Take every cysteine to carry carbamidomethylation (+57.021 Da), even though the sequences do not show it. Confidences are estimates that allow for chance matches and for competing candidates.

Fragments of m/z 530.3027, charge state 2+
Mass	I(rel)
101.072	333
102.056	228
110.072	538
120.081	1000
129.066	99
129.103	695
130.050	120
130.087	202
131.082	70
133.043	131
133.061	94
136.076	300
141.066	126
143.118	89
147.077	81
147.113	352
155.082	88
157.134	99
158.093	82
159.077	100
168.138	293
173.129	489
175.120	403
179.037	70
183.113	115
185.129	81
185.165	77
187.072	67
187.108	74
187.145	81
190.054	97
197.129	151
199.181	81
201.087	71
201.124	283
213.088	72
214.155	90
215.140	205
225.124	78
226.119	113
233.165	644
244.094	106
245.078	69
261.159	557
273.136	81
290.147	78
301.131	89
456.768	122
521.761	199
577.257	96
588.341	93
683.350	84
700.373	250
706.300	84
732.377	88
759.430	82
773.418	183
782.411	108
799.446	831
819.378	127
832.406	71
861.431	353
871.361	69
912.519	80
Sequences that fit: {"FLVARPDNK": "98%"}
Modified residues: none
Elemental formula: C48H78N14O13
Error: +3.4 ppm
Cleavages seen: 5 of 8
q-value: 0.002
Measured neutral mass: 1058.591 Da
Peptide ends: one end was not made by the enzyme
Residues the ladder does not order: A4-D7
What each peak is:
immonium F 120.081
b7+ 799.446
y1-H2O+ 129.103
a2+ 233.165
b2+ 261.159
y1+ 147.113
y6+ 700.373
y1-NH3+ 130.087
y8++ 456.768
b7-NH3+ 782.411
y6-NH3+ 683.350
y8+ 912.519

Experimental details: The enzyme used for digestion was trypsin. MS2 spectra: HCD, acquired on Q Exactive.